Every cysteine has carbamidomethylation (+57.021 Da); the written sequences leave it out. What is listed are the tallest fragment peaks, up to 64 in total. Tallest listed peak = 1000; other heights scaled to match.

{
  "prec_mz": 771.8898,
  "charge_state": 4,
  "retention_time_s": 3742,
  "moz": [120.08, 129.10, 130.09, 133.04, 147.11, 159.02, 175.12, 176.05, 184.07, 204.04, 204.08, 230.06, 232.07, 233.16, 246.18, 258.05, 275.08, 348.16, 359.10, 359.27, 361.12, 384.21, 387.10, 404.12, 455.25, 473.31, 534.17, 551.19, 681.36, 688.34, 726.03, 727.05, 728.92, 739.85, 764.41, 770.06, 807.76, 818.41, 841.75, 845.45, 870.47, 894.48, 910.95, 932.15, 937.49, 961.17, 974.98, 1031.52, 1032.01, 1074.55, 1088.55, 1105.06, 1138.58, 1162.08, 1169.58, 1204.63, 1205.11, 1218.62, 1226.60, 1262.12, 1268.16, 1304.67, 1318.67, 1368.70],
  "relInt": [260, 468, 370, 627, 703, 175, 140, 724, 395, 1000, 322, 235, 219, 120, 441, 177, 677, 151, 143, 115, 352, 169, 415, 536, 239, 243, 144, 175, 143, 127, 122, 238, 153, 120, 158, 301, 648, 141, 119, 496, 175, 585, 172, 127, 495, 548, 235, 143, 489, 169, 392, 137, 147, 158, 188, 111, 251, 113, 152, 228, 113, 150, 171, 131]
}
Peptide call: [Carbamyl]-CAEFILEHGRNEEGIFRLPGQDNLVK
How sure: 99%
Molecular formula: C134H210N40O42S
Explained intensity: 57%
Bond coverage: 14 of 25
Source protein: Rho GTPase-activating protein 25 (ARHGAP25, P42331)
Protein's organism: Homo sapiens
Residues whose order the peaks leave open: G9-E13, G14-L18, P19-D22
Annotated peaks: 120.08 [Imm-F]; 129.10 [y1-H2O]; 130.09 [y1-NH3]; 133.04 [Imm-C(cam)]; 147.11 [y1]; 176.05 [a1]; 204.04 [b1]; 246.18 [y2]; 275.08 [b2]; 348.16 [internal-AEF]; 359.27 [y3]; 404.12 [b3]; 473.31 [y4]; 551.19 [b4]; 681.36 [y18³⁺]; 727.05 [y19³⁺]; 728.92 [y13²⁺]; 770.06 [y20³⁺]; 807.76 [y21³⁺]; 845.45 [y22³⁺]; 870.47 [y8]; 894.48 [y23³⁺]; 937.49 [y24³⁺]; 961.17 [y25³⁺]

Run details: The sample was sourced from Homo sapiens. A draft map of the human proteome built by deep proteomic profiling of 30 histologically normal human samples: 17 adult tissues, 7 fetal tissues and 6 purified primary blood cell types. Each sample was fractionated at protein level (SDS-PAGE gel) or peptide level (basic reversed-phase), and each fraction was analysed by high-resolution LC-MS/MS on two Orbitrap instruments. Recorded for this sample: clinical group: histologically normal; time: adult; material: natural killer cells; extract: basic reversed-phase peptide fractionation; method: basic reversed-phase fractionation, LTQ Orbitrap Elite; fraction: 17. The proteins underwent trypsin digestion. Peptide fragmentation: HCD.